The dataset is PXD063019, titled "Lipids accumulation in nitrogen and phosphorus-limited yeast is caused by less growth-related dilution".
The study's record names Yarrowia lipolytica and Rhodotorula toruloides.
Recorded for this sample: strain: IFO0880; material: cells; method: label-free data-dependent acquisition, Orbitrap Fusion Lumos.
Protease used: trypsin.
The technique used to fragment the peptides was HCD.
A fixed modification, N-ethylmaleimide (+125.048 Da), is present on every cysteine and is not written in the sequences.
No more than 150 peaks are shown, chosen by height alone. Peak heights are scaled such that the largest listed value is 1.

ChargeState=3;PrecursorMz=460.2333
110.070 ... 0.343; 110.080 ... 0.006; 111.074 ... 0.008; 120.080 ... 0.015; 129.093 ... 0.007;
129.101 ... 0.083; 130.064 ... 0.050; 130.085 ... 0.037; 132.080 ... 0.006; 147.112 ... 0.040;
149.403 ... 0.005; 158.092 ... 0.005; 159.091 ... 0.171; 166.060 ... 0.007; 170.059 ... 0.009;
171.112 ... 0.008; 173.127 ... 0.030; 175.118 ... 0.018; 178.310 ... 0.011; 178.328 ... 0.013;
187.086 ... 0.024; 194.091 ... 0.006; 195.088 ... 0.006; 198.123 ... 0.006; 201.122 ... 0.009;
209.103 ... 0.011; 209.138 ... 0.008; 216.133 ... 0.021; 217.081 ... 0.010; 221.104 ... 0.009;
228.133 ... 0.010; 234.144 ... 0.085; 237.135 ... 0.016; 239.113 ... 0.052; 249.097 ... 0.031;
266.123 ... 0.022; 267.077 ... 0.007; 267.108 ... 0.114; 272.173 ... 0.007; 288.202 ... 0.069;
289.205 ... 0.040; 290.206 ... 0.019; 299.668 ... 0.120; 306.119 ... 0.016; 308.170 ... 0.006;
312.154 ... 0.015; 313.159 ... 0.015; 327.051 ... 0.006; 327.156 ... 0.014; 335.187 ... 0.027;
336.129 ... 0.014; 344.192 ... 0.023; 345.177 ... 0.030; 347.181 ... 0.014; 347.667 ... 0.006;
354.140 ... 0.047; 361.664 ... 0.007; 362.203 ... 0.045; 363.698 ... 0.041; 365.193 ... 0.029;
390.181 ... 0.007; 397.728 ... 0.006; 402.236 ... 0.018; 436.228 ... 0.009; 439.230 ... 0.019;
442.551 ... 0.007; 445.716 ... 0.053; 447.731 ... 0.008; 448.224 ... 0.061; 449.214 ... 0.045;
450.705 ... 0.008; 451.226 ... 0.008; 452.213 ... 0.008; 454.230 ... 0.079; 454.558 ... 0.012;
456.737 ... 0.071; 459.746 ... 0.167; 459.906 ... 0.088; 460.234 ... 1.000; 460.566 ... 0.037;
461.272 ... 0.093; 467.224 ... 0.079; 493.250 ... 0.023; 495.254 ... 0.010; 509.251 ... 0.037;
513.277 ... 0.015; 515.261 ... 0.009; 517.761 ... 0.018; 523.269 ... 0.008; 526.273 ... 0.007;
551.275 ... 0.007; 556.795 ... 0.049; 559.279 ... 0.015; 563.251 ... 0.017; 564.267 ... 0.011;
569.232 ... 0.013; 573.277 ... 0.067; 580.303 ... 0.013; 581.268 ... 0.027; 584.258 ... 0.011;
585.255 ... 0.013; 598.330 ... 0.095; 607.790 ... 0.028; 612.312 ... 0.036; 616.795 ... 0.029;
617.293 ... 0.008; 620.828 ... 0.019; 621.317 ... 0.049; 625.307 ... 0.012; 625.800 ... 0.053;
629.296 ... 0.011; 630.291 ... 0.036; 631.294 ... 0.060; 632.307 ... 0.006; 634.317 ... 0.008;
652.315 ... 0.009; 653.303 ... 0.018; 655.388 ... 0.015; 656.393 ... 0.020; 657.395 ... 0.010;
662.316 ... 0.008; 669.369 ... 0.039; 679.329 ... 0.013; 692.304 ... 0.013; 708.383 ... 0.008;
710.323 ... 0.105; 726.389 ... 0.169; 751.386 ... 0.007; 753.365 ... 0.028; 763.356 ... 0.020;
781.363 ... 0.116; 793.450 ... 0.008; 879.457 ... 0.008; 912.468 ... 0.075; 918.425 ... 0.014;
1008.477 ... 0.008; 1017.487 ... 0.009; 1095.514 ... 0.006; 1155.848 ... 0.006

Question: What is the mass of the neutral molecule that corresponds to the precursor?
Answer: 1377.678 Da, from (m/z − 1.00728) × 3.

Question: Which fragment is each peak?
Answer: 147.112 y1 +K; 234.144 y2 +S; 362.203 y3 +Q; 598.330 y5 +HV; 299.668 y5^2; 669.369 y6 +A; 335.187 y6^2; 726.389 y7 +G; 363.698 y7^2; 912.468 y8 +W; 456.737 y8^2; 513.277 y9^2 +L; 556.795 y10^2 +S; 621.317 y11^2 +E; 267.108 b2 +HE; 354.140 b3 +S; 467.224 b4 +L; 653.303 b5 +W; 327.156 b5^2; 710.323 b6 +G; 781.363 b7 +A; 918.425 b8 +H; 1017.487 b9 +V; 509.251 b9^2; 573.277 b10^2 +Q; 616.795 b11^2 +S; 129.101 y1-H2O; 130.085 y1-NH3; 216.133 y2-H2O; 344.192 y3-H2O; 345.177 y3-NH3; 708.383 y7-H2O; 447.731 y8-H2O^2; 448.224 y8-NH3^2; 612.312 y11-H2O^2; 249.097 b2-H2O; 336.129 b3-H2O; 449.214 b4-H2O; 763.356 b7-H2O; 450.705 b8-H2O^2; 564.267 b10-H2O^2; 607.790 b11-H2O^2; 239.113 a2; 439.230 a4; 625.307 a5; 753.365 a7; 454.230 precursor-H2O^3; 454.558 precursor-NH3^3; 460.234 precursor^3; 173.127 SL-CO internal; 201.122 SL internal; 209.103 AH internal; 209.138 HV-CO internal; 217.081 ES internal; 228.133 VQ internal; 237.135 HV internal; 266.123 GAH internal; 308.170 AHV internal; 365.193 HVQ internal; 436.228 AHVQ internal; 110.070 H immonium; 159.091 W immonium; 111.074 H immonium iso1; 460.566 precursor^3 iso1; 617.293 b11^2 iso1

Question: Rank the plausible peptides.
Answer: HESLWGAHVQSK
Confidence in the match: 0.99

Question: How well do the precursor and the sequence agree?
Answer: Expected m/z 460.2336; deviation -0.6 ppm.

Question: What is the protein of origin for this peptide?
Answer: Uncharacterized protein (Rt10032_c13g5122, A0A511KMH7, Rhodotorula toruloides), residues 41 to 52 (shared; other genes: 2).